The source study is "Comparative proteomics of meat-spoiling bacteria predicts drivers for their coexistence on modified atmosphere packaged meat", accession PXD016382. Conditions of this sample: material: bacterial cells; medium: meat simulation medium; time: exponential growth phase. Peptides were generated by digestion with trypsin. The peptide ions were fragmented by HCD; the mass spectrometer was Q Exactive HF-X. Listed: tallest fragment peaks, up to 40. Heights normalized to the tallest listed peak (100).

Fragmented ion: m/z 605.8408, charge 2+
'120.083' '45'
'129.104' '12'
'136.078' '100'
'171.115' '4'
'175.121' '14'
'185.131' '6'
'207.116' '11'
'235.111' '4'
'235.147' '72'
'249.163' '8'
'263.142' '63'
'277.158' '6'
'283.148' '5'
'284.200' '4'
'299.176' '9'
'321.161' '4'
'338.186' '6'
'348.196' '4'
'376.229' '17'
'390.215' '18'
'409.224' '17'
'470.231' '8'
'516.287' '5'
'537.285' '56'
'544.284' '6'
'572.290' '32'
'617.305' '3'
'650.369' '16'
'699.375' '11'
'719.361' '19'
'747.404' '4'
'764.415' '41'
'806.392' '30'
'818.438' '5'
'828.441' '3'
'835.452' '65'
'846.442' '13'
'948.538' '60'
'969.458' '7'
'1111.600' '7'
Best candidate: VYLANIFGSAR, probability 0.99
Mods: none | Elemental formula: C56H87N15O15 | Calculated monoisotopic mass: 1209.6506 Da | Precursor error: +13.6 ppm | Cleavages seen: 8 of 10 | Stretches of unproven order: G8-A10
Identified fragments:
175.121  y1
390.215  y4
537.285  y5
650.369  y6
764.415  y7
835.452  y8
948.538  y9
1111.600  y10
263.142  b2
376.229  b3
409.224  y8-H2O++
544.284  b5-NH3
235.147  a2
185.131  int LA
249.163  int YL-CO
277.158  int YL
299.176  int LAN
348.196  int YLA
120.083  imm F
136.078  imm Y
Apparently also in the isolation window: KTPSLGDFYSFYAYR/3 at m/z 605.64, with y2 338.186, y4 572.290, b7 699.375, y5 719.361, y6 806.392, b8 846.442, y7 969.458